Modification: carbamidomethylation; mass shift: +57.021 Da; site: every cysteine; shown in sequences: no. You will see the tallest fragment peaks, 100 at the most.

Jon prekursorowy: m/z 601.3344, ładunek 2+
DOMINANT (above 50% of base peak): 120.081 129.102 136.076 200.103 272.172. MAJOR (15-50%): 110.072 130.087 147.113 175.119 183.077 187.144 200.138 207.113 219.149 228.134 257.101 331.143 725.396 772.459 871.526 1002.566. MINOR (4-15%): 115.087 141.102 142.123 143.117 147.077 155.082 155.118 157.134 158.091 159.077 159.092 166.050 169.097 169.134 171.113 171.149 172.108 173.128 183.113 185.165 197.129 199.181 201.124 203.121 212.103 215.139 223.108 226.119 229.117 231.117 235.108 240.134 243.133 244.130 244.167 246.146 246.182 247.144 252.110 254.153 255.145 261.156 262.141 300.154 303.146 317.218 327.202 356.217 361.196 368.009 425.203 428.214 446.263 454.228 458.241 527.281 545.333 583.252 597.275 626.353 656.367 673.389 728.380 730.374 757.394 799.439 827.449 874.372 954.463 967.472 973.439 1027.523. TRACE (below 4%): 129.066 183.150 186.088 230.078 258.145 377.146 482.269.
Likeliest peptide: AQMVVQVEAVK, probability 0.99
Calculated monoisotopic mass: 1200.6536 Da
Explained peaks: y1-H2O = 129.102, y1-NH3 = 130.087, y1 = 147.113, a2 = 172.108, b2-NH3 = 183.077, b2 = 200.103, y2 = 246.182, internal VEA = 300.154, a3 = 303.146, y3 = 317.218, internal VVQ = 327.202, b3 = 331.143, internal QVEA = 428.214, y4 = 446.263, internal QMVV = 458.241, y5 = 545.333, y6-NH3 = 656.367, y6 = 673.389, y7 = 772.459, y8 = 871.526, y9 = 1002.566

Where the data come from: Digestion was done with trypsin. These spectra were measured on Q Exactive.